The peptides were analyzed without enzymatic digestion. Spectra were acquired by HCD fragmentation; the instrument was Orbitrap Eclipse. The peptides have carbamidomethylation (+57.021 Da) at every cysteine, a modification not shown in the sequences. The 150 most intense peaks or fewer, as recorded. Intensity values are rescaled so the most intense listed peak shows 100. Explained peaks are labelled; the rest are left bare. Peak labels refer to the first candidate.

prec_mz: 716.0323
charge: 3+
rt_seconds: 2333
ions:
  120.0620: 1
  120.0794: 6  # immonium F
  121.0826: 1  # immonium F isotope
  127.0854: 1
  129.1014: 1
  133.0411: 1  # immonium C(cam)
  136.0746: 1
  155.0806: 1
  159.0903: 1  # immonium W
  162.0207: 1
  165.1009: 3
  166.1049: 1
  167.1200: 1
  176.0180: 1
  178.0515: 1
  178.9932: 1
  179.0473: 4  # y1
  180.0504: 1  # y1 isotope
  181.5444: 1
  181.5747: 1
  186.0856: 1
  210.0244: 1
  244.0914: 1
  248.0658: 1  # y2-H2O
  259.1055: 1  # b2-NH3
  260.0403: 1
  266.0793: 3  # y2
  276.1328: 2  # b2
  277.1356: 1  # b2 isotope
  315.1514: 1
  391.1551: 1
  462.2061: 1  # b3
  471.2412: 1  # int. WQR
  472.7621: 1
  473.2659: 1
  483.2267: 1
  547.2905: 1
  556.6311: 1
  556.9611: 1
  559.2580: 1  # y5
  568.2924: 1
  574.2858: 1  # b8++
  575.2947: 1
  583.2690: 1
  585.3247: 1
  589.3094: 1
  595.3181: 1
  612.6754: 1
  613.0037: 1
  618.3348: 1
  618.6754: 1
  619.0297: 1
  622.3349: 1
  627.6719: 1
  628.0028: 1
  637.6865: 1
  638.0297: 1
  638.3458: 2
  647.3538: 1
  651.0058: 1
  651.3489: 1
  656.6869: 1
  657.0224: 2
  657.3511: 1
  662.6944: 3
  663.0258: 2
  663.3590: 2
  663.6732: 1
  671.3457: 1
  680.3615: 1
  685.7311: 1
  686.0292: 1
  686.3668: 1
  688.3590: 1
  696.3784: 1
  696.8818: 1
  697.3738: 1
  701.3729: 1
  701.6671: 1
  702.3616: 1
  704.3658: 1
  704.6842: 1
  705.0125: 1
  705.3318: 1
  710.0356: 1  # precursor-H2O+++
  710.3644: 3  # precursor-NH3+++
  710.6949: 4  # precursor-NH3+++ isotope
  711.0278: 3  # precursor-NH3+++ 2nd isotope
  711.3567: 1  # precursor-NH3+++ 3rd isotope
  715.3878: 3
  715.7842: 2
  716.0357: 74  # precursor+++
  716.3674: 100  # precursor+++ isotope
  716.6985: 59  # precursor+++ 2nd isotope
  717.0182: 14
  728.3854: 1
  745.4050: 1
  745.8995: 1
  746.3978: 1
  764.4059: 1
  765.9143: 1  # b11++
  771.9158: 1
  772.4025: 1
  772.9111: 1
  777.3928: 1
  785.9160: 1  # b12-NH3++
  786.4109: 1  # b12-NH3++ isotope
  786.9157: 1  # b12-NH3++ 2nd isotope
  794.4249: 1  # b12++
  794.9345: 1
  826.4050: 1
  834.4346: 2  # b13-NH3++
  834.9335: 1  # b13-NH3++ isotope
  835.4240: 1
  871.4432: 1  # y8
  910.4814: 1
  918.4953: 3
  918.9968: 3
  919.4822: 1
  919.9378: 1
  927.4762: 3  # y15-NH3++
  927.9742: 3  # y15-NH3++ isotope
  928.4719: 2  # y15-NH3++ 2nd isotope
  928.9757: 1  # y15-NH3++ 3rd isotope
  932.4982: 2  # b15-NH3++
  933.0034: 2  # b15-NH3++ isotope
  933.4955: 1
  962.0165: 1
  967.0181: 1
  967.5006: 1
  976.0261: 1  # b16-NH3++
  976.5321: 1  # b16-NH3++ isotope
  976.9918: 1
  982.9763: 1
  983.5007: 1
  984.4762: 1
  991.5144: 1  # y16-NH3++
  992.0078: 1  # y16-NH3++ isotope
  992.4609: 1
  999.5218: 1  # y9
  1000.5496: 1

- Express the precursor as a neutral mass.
  2145.075 Da, where the mass equals 3 times (m/z − 1.00728).

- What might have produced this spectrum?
  FQWQRNMRKVRGPPVSC (confidence 99%)